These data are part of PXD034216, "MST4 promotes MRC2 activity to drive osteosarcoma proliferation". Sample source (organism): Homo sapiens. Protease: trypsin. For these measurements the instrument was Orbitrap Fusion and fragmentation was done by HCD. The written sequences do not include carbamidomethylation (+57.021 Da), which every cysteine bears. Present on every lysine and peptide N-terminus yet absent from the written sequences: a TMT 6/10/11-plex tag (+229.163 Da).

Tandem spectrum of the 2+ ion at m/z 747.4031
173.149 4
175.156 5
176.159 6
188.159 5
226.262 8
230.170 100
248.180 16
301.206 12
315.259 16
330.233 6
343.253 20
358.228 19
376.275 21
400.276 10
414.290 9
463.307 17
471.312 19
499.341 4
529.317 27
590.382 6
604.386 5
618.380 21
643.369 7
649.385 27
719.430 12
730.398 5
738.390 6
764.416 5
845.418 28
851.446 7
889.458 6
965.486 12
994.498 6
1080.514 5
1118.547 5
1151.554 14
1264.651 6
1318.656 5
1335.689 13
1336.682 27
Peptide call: LADNSDWSK
Reliability: 99%
PTMs: only the fixed ones; Share of listed intensity explained: 58%; Backbone bonds with an ion: 8 of 8; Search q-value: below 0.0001; Protein: Adhesion G-protein coupled receptor G6 (ADGRG6, Q86SQ4); Protein positions: 1136-1144; Taxon: Homo sapiens; Order taken from the database: none
Ions assigned:
y1	376.28
y2	463.31
y3	649.39
y4	764.42
y5	851.45
y6	965.49
y7	1080.51
y8	1151.55
b1	343.25
b2	414.29
b3	529.32
b5	730.40
b6	845.42
a1	315.26
p-18^2	738.39
whole tag	230.17